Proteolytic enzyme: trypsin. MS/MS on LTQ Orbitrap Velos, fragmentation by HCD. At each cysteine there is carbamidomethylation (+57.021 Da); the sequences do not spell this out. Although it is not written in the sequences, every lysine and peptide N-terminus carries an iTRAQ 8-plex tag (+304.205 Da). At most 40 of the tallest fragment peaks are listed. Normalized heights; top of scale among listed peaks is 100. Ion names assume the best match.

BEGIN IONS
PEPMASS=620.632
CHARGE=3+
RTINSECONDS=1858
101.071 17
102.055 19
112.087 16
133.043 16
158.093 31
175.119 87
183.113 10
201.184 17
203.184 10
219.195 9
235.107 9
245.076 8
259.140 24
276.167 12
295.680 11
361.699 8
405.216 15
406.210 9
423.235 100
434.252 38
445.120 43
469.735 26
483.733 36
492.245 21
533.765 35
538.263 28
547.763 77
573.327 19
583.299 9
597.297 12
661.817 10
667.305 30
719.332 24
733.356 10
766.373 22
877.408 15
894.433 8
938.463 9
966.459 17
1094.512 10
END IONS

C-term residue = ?
R, arginine.

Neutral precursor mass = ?
The neutral mass is 1858.874 Da, from (m/z − 1.00728) × 3.

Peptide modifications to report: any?
Negative.

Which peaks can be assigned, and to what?
175.119 (y1+), 276.167 (y2+), 423.235 (y3+), 538.263 (y4+), 667.305 (y5+), 766.373 (y6+), 894.433 (y7+), 434.252 (b1+), 295.680 (b2++), 966.459 (b5+), 483.733 (b5++), 1094.512 (b6+), 547.763 (b6++), 597.297 (b7++), 661.817 (b8++), 719.332 (b9++), 158.093 (y1-NH3+), 259.140 (y2-NH3+), 406.210 (y3-NH3+), 877.408 (y7-NH3+), 573.327 (b2-NH3+), 733.356 (b3-NH3+), 938.463 (a5+), 245.076 (ED internal), 101.071 (immonium Q), 102.055 (immonium E), 112.087 (immonium R-NH3), 133.043 (immonium C(cam))

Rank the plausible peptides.
ERCSEQVEDFTR
Estimated confidence: 0.99